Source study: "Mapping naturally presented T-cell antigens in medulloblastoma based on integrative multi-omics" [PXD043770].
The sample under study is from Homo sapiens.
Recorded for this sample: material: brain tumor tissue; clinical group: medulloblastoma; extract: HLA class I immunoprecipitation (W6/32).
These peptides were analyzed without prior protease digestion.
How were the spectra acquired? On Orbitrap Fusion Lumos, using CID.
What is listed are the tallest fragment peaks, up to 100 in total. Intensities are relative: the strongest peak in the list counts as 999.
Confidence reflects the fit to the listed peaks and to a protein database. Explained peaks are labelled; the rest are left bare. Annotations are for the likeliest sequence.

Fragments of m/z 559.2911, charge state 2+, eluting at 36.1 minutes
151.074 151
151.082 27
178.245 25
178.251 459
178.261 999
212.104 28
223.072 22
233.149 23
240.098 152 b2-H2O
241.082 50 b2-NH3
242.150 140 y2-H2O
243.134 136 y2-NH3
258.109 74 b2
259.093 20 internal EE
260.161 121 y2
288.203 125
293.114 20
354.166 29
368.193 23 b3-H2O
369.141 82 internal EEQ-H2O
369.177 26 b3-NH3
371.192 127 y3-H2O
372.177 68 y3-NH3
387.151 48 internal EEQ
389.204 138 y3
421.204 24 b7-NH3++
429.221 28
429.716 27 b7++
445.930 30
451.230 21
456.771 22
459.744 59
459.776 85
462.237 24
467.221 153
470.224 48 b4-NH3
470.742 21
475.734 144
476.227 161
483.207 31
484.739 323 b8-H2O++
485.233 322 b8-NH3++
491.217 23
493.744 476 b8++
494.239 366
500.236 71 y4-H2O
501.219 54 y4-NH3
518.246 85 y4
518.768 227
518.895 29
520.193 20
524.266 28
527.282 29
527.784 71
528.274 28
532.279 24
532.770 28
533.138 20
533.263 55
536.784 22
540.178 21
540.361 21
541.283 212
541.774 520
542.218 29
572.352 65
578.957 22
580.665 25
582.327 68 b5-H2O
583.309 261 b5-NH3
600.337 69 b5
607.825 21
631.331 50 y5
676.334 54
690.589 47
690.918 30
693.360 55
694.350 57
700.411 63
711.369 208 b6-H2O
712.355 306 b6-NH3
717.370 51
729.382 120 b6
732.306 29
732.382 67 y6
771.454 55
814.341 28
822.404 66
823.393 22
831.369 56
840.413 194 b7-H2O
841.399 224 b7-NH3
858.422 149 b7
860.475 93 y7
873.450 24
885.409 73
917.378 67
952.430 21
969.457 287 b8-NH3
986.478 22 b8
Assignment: QEKTIEEQL
Estimated probability: 99%
Chemical formula: C47H80N12O19 | Precursor error: +1.2 ppm | Bonds covered: 7 of 8 | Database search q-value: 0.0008 | Protein: PALM2-AKAP2 fusion protein (PALM2AKAP2, Q9Y2D5) | Protein positions: 477-485 | Observed mass: 1116.568 Da